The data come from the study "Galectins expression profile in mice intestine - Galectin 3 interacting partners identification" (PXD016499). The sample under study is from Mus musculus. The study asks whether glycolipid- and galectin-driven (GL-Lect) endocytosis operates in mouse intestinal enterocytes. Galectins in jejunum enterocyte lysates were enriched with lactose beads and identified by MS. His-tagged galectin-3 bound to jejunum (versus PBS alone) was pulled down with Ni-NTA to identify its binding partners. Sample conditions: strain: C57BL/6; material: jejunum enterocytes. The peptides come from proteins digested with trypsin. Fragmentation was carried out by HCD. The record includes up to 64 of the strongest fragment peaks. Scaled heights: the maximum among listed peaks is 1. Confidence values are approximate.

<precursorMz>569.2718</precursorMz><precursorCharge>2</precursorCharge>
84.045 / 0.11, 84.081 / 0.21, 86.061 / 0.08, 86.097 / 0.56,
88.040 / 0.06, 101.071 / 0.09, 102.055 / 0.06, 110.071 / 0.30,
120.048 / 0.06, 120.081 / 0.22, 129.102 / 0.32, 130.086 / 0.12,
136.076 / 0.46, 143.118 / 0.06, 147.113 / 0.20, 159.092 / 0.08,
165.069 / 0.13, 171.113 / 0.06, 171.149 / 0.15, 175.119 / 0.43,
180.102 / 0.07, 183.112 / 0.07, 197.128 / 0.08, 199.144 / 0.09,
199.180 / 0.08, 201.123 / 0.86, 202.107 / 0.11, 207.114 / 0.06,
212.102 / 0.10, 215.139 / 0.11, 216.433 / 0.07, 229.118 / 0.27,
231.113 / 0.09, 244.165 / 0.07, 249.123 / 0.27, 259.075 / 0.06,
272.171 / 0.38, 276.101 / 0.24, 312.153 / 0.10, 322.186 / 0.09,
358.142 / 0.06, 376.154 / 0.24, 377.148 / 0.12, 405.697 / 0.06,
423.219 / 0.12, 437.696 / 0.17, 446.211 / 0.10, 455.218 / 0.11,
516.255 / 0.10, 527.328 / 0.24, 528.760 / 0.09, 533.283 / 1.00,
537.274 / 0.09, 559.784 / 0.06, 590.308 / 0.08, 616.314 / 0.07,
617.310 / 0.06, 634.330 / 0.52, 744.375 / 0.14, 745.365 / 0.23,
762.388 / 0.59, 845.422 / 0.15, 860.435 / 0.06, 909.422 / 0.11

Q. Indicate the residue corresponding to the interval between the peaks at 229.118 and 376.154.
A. Here the gap is 147.036, a match for methionine (M) with oxidation with its residue mass of 147.035.

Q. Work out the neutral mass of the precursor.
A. In daltons, 1136.529, from (m/z − 1.00728) × 2.

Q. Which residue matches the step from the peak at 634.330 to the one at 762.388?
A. The gap is 128.058, which matches glutamine (Q), residue mass 128.059.

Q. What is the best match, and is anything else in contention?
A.
- DLM[+15.9949]QTPNFR: secure, 99%

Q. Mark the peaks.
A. 533.283 y4; 201.123 a2; 762.388 y6; 86.097 L/I immonium; 634.330 y5; 175.119 y1; 229.118 b2; 376.154 b3; 276.101 M[+15.9949]Q internal; 745.365 y6-NH3; 120.081 F immonium; 845.422 y7-CH4SO; 744.375 y6-H2O; 423.219 y7-CH4SO++; 377.148 M[+15.9949]QT internal; 84.045 Q-NH3 immonium; 909.422 y7; 455.218 y7++; 312.153 b3-CH4SO; 516.255 y4-NH3; 446.211 y7-H2O++; 212.102 PN internal; 537.274 precursor-CH4SO++; 101.071 Q immonium; 322.186 y2; 616.314 y5-H2O; 358.142 b3-H2O; 88.040 a1; 617.310 y5-NH3

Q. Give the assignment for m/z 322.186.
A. The ion y2 gives the peak at m/z 322.186; it corresponds to the last 2 residues (FR), charge 1+.

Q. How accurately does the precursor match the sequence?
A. Compared with the calculated m/z (569.2715), the error amounts to +0.5 ppm.

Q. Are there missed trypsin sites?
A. No site was missed.

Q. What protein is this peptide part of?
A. Glycerol-3-phosphate dehydrogenase [NAD(+)], cytoplasmic (Gpd1, P13707), residues 179 to 187.